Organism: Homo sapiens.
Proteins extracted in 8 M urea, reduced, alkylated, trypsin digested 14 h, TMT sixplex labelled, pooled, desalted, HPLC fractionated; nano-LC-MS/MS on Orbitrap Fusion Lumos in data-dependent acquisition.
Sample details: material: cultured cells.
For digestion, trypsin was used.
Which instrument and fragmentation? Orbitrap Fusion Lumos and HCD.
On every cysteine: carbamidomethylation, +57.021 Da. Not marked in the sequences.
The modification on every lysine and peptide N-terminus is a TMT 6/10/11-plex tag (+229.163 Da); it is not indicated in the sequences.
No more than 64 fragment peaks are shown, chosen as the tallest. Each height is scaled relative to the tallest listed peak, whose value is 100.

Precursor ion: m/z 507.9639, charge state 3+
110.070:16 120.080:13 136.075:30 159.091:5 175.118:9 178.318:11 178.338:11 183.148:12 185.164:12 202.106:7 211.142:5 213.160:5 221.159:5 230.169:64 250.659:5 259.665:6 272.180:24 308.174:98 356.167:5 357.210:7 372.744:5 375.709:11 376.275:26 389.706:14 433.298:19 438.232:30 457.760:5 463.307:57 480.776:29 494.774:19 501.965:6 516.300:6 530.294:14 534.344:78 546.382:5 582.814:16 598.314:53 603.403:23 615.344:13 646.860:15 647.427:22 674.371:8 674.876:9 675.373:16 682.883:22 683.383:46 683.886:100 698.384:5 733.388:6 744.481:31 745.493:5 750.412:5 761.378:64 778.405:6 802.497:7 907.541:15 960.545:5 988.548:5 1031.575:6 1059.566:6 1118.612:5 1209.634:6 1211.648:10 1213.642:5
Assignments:
  376.275 y1
  463.307 y2
  534.344 y3
  647.427 y4
  744.481 y5
  372.744 y5^2+
  907.541 y6
  250.659 b2^2+
  615.344 b3
  308.174 b3^2+
  778.405 b4
  389.706 b4^2+
  438.232 b5^2+
  988.548 b6
  494.774 b6^2+
  530.294 b7^2+
  598.314 b3-NH3
  761.378 b4-NH3
  750.412 a4
  960.545 a6
  501.965 prec-H2O^3+
  183.148 internal-PL-CO
  211.142 internal-PL
  136.075 imm(Y)
  230.169 cleaved tag
Suggested sequence: NRDYPLASK
Reliability: firm, 99%
PTMs: only the fixed ones
Precursor mass error: -1.2 ppm
Intensity explained: 56%
Bonds covered: 7 of 8
Measured neutral mass: 1520.870 Da